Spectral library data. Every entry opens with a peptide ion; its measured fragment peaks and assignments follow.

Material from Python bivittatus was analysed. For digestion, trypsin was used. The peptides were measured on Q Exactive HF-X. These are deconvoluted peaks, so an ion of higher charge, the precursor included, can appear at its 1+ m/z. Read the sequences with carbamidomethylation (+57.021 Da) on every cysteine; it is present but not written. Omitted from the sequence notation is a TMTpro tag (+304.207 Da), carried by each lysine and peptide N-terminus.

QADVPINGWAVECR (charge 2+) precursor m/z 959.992
112.087 / 1 <immonium R-NH3>
158.092 / 2 <y1-NH3>
159.092 / 4 <immonium W>
175.119 / 7 <y1>
209.903 / 1
230.170 / 9
232.177 / 2
233.180 / 3
305.214 / 6 <cleaved tag>
318.123 / 4 <y2-NH3>
322.241 / 1
325.187 / 2 <internal PIN>
335.149 / 19 <y2>
382.208 / 2 <internal PING>
405.278 / 6 <a1>
433.273 / 21 <b1>
447.165 / 2 <y3-NH3>
451.320 / 3
464.192 / 3 <y3>
504.310 / 6 <b2>
538.352 / 2
540.293 / 2
563.260 / 3 <y4>
618.333 / 2
619.337 / 47 <b3>
634.298 / 4 <y5>
639.325 / 2 <internal PINGWA>
639.398 / 2
690.410 / 5 <a4>
718.405 / 30 <b4>
738.394 / 2
815.458 / 2 <b5>
820.377 / 2 <y6>
877.398 / 6 <y7>
950.986 / 1 <prec-H2O(2+)>
974.415 / 3 <y8-NH3>
991.442 / 6 <y8>
1042.586 / 3 <b7>
1099.607 / 7 <b8>
1104.522 / 2 <y9>
1184.551 / 4 <y10-NH3>
1201.578 / 50 <y10>
1239.673 / 6
1283.621 / 3 <y11-NH3>
1285.687 / 2 <b9>
1300.646 / 51 <y11>
1356.723 / 3 <b10>
1398.647 / 2 <y12-NH3>
1415.674 / 9 <y12>
1486.711 / 16 <y13>
1597.749 / 1
1614.769 / 2
1663.796 / 2
1686.803 / 3
1689.814 / 5
1740.814 / 7
1745.830 / 14
1757.837 / 36
1762.854 / 78
1788.844 / 6
1855.072 / 6
1901.949 / 8
1918.974 / 100 <prec>
2720.309 / 5
Estimated probability: 0.99